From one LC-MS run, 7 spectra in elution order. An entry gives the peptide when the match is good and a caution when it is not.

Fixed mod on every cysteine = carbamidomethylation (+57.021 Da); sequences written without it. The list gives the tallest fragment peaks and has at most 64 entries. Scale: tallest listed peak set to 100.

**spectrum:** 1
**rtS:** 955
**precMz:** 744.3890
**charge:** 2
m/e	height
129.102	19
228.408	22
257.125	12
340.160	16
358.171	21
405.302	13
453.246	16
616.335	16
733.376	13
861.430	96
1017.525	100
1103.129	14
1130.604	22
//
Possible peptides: {"AGQTLGVGAGQMNRK": "strong, 90%"}
Mass error: -2.7 ppm; Share of listed intensity explained: 87%; Source protein: Bifunctional purine biosynthesis protein PurH (purH, Q9ABY4); Protein's organism: Caulobacter vibrioides
Identified fragments:
| m/z | ion |
|---|---|
| 1017.525 | y10 |
| 861.430 | y8 |
| 1130.604 | y11 |
| 358.171 | b4 |
| 129.102 | y1-H2O |
| 616.335 | y12++ |
| 340.160 | b4-H2O |
| 453.246 | b5-H2O |
| 733.376 | y6 |
| 257.125 | b3 |

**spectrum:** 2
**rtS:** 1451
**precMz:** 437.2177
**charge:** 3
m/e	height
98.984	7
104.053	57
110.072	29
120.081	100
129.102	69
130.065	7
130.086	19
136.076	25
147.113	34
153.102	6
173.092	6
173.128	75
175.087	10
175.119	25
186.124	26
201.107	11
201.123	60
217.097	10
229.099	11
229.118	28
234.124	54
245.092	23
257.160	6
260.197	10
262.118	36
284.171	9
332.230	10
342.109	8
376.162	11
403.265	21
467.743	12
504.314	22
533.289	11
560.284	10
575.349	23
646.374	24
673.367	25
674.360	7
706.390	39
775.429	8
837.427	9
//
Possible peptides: {"NFNPMMATAGKK": "very strong, 99%"}
Mass error: -0.5 ppm; Share of listed intensity explained: 60%; Source protein: Succinyl-CoA:3-ketoacid-coenzyme A transferase subunit A (CCNA_00206, A0A0H3C5D7); Protein's organism: Caulobacter vibrioides
Identified fragments:
| m/z | ion |
|---|---|
| 120.081 | F immonium |
| 129.102 | y1-H2O |
| 104.053 | M immonium |
| 234.124 | a2 |
| 706.390 | y7 |
| 262.118 | b2 |
| 147.113 | y1 |
| 186.124 | GK internal |
| 575.349 | y6 |
| 245.092 | b2-NH3 |
| 504.314 | y5 |
| 403.265 | y4 |
| 130.086 | y1-NH3 |
| 467.743 | y9++ |
| 201.107 | PM-CO internal |
| 376.162 | b3 |
| 229.099 | PM internal |
| 332.230 | y3 |
| 837.427 | y8 |
| 257.160 | AGK internal |
| 173.092 | AT internal |

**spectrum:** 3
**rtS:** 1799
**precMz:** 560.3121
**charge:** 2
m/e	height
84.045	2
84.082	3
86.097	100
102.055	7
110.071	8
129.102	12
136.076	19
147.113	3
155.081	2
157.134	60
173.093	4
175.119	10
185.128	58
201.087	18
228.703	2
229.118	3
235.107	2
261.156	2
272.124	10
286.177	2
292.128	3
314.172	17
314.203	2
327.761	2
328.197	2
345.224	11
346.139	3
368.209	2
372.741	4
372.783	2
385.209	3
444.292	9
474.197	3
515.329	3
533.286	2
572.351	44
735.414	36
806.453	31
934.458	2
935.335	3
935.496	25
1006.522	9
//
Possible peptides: {"LAEAYGAVGIR": "very strong, 99%"}
Mass error: +1.1 ppm; Share of listed intensity explained: 89%; Source protein: Acetolactate synthase (CCNA_02185, A0A0H3CA17); Protein's organism: Caulobacter vibrioides
Identified fragments:
| m/z | ion |
|---|---|
| 86.097 | L/I immonium |
| 157.134 | a2 |
| 185.128 | b2 |
| 572.351 | y6 |
| 735.414 | y7 |
| 806.453 | y8 |
| 935.496 | y9 |
| 136.076 | Y immonium |
| 201.087 | AE internal |
| 314.172 | b3 |
| 345.224 | y3 |
| 175.119 | y1 |
| 272.124 | AEA internal |
| 444.292 | y4 |
| 1006.522 | y10 |
| 102.055 | E immonium |
| 173.093 | AE-CO internal |
| 515.329 | y5 |
| 385.209 | b4 |
| 292.128 | AYG internal |
| 235.107 | AY internal |
| 328.197 | y3-NH3 |
| 368.209 | y7++ |
| 84.045 | E-H2O immonium |
| 286.177 | a3 |

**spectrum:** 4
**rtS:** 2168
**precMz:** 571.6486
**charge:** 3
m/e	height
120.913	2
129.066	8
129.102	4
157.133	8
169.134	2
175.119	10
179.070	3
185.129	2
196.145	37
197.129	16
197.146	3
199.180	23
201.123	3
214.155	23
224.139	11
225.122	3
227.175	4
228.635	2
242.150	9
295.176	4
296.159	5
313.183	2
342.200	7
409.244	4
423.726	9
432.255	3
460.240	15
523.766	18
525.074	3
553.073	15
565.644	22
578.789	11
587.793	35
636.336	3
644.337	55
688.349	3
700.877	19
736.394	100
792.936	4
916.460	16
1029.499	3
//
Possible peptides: {"QIALIQAEEREVSAR": "very strong, 99%"}
Mass error: +1.3 ppm; Share of listed intensity explained: 73%; Source protein: Intermediate filament-like cell shape determinant creS (creS, A0A0H3CD98); Protein's organism: Caulobacter vibrioides
Identified fragments:
| m/z | ion |
|---|---|
| 736.394 | y13++ |
| 644.337 | y11++ |
| 587.793 | y10++ |
| 214.155 | a2 |
| 199.180 | LI-CO internal |
| 565.644 | parent-H2O+++ |
| 700.877 | y12++ |
| 523.766 | y9++ |
| 578.789 | y10-H2O++ |
| 224.139 | b2-H2O |
| 175.119 | y1 |
| 423.726 | y7++ |
| 242.150 | b2 |
| 157.133 | IA-CO internal |
| 296.159 | b3-NH3 |
| 792.936 | y14++ |
| 409.244 | b4-NH3 |
| 227.175 | LI internal |
| 295.176 | b3-H2O |
| 1029.499 | y9-NH3 |
| 225.122 | b2-NH3 |
| 432.255 | y4 |
| 185.129 | IA internal |
| 313.183 | b3 |

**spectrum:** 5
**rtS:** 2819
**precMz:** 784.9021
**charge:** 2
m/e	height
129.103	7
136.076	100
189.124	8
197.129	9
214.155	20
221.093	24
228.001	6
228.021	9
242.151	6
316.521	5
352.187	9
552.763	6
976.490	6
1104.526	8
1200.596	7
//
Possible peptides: {"QIAGKDAEYAGLYGL": "strong, 90%"}
Mass error: +0.9 ppm; Share of listed intensity explained: 84%; Source protein: Citrate lyase beta subunit (CCNA_03094, A0A0H3CAR4); Protein's organism: Caulobacter vibrioides
Identified fragments:
| m/z | ion |
|---|---|
| 136.076 | Y immonium |
| 221.093 | YG internal |
| 214.155 | a2 |
| 352.187 | y3 |
| 189.124 | y2 |
| 1104.526 | b11 |
| 1200.596 | b12-NH3 |
| 976.490 | b9 |
| 242.151 | b2 |
| 552.763 | b11++ |

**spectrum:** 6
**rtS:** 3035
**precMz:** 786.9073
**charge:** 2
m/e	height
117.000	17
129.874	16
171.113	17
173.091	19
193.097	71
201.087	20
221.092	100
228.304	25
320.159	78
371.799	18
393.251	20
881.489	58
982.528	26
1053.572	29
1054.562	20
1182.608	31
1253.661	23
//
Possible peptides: {"GYVAEATGANVFFVK": "very strong, 99%"}
Mass error: +1.1 ppm; Share of listed intensity explained: 84%; Source protein: Branched-chain-amino-acid aminotransferase (ilvE, A0A0H3CB77); Protein's organism: Caulobacter vibrioides
Identified fragments:
| m/z | ion |
|---|---|
| 221.092 | b2 |
| 320.159 | b3 |
| 193.097 | a2 |
| 881.489 | y8 |
| 1182.608 | y11 |
| 1053.572 | y10 |
| 982.528 | y9 |
| 1253.661 | y12 |
| 201.087 | AE internal |
| 393.251 | y3 |
| 173.091 | AT internal |
| 171.113 | VA internal |

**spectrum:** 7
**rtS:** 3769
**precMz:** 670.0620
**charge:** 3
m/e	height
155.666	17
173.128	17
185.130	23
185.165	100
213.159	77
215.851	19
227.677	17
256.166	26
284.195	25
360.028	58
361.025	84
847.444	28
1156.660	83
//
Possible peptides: {"IVALAAEIAPLVGADVEKTK": "weak, 60%", "something unlisted": "weak, 40%"}
Identified fragments:
| m/z | ion |
|---|---|
| 185.165 | a2 |
| 1156.660 | y11 |
| 213.159 | b2 |
| 847.444 | y8 |
| 256.166 | ALA internal |
| 284.195 | b3 |
| 185.130 | AL internal |

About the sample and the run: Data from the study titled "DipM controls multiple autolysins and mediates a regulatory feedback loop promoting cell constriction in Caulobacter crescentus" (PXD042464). Origin (species): Caulobacter vibrioides. Sample details: strain: NA1000 derivative; material: cells; extract: anti-FLAG co-immunoprecipitation after formaldehyde crosslinking. Digestion was done with trypsin. Mass spectrometer: Q Exactive Plus. Fragmentation method: HCD.